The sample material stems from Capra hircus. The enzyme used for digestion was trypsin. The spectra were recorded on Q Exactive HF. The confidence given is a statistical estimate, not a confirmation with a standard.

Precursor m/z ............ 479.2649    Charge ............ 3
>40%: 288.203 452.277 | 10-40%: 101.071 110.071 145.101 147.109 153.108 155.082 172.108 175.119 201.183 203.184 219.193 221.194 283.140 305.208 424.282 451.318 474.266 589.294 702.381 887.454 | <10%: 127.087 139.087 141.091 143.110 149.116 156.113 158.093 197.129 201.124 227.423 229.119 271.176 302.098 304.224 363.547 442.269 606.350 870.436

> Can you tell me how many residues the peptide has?
The peptide is 10 residues long.

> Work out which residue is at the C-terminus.
R, arginine.

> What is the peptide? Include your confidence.
[+304.2054]-FPGQLN[+0.9840]ADLR (confidence 0.99)

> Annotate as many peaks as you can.
175.12 is y1 | 288.20 is y2 | 474.27 is y4 | 589.29 is y5 | 702.38 is y6 | 887.45 is y8 | 452.28 is b1 | 606.35 is b3 | 158.09 is y1-17 | 271.18 is y2-17 | 870.44 is y8-17 | 424.28 is a1 | 127.09 is int. PG-28 | 155.08 is int. PG | 201.12 is int. LN[+0.9840]-28 | 229.12 is int. LN[+0.9840] | 283.14 is int. PGQ | 302.10 is int. N[+0.9840]AD | 101.07 is Imm-Q

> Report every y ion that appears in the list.
y1, y2, y4, y5, y6 and y8.

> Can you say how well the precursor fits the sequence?
Computed m/z 479.2664, giving -3.1 ppm error.

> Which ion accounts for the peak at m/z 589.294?
It is y5 at m/z 589.294: the last 5 residues (NADLR), charge 1+.